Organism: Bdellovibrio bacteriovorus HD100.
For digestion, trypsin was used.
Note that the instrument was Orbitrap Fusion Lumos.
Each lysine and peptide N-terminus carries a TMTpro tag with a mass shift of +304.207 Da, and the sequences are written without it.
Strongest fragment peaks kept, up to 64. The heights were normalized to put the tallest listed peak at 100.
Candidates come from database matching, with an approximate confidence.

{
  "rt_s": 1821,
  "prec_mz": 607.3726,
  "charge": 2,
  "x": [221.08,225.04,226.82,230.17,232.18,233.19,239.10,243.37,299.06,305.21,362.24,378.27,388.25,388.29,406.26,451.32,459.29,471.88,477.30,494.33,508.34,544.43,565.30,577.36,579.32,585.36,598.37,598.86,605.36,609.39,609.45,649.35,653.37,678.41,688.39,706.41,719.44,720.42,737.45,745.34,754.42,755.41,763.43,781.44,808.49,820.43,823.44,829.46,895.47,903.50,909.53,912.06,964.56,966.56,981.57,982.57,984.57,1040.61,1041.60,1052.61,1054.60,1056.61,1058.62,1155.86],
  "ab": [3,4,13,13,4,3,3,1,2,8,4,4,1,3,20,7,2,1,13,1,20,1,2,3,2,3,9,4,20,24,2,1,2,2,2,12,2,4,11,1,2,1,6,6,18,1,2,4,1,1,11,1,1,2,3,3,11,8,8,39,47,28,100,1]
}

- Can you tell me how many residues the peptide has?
  Number of residues: 7.

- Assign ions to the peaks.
  451.32 y1 +K, 609.39 y3 +AS, 737.45 y5 +GA, 808.49 y6 +A, 406.26 b1 +T, 477.30 b2 +A, 605.36 b4 +GA, 763.43 b6 +AS, 719.44 y5-H2O, 720.42 y5-NH3, 459.29 b2-H2O, 378.27 a1, 577.36 a4, 598.37 precursor-H2O++, 598.86 precursor-NH3++, 305.21 tag ion

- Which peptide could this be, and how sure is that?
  {"TAGAASK": "highly likely, 90%"}